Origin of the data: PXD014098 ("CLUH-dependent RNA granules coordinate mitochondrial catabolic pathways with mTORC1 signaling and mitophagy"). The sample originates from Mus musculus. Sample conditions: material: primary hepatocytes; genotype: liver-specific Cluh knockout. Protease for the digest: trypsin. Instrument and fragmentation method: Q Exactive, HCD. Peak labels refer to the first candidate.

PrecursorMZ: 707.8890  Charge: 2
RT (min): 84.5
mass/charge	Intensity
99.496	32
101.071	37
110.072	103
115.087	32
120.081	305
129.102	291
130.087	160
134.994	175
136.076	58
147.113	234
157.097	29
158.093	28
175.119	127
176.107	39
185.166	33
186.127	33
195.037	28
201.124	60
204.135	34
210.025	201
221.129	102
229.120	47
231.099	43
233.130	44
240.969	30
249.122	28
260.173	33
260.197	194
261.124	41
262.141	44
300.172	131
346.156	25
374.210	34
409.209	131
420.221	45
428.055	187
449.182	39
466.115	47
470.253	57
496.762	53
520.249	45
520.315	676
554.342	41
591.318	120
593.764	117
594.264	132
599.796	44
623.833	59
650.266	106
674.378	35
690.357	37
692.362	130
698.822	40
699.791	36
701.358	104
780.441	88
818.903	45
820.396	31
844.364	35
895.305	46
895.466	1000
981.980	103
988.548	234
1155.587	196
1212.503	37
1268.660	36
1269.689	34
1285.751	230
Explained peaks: y1+ +K at 147.113, y2+ +L at 260.197, y4+ +PY at 520.315, b5+ at 554.342, b7+ +PE at 780.441, b8+ +D at 895.466, b9++ +P at 496.762, b10+ +Y at 1155.587, b11+ +L at 1268.660, y1-H2O+ at 129.102, y1-NH3+ at 130.087, int PYL at 374.210, imm. Y at 136.076
Sequence: AVRLNPEDPYLK
Certainty: near certain, 99%
Modifications: none | Theoretical neutral mass: 1413.7616 Da | Precursor mass error: +1.3 ppm | Share of listed intensity explained: 42% | Bond coverage: 6 of 11 | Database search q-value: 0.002 | Source protein: Antiviral innate immune response effector IFIT1 (Ifit1, Q64282) | Neutral mass: 1413.763 Da